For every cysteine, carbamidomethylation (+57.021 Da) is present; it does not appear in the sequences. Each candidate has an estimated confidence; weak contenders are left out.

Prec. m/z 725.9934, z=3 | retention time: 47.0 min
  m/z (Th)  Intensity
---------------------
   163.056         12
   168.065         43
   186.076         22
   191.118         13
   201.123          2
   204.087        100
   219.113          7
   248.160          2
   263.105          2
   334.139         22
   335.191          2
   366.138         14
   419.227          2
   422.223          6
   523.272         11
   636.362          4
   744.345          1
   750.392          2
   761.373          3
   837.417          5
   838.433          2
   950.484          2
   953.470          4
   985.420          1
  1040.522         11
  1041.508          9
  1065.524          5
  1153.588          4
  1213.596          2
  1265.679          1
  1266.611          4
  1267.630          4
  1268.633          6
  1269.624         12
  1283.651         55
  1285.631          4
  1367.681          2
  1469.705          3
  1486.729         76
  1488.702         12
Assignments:
248.160 y2
335.191 y3
422.223 y4
523.272 y5
636.362 y6
750.392 y7
837.417 y8
419.227 y8++
1065.524 y10
219.113 b2
334.139 b3
761.373 b7
744.345 b7-NH3
191.118 a2
168.065 ox HexNAc-2H2O
186.076 ox HexNAc-H2O
204.087 ox HexNAc
366.138 ox HexHexNAc
1283.651 Y0
1486.729 Y1
201.123 internal IS
Potential peptides:
* AFDISN(HexNAc2Hex3)LTSSTK (90%)
Monoisotopic mass: 2174.9577 Da | Explained intensity: 80% | Cleavages seen: 9 of 11 | Taxon: Sordaria macrospora | Precursor neutral mass: 2174.958 Da | Stretches of unproven order: A1-F2, T11-K12

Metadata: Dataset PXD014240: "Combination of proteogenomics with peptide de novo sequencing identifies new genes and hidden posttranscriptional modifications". The sample under study is from Sordaria macrospora. Sample details: strain: R19027 (wild type); genotype: wild type; genome: PRJNA391581; material: mycelium; time: 7 days; medium: BMM liquid medium; method: trypsin digestion, pH 8. The peptides come from proteins digested with trypsin.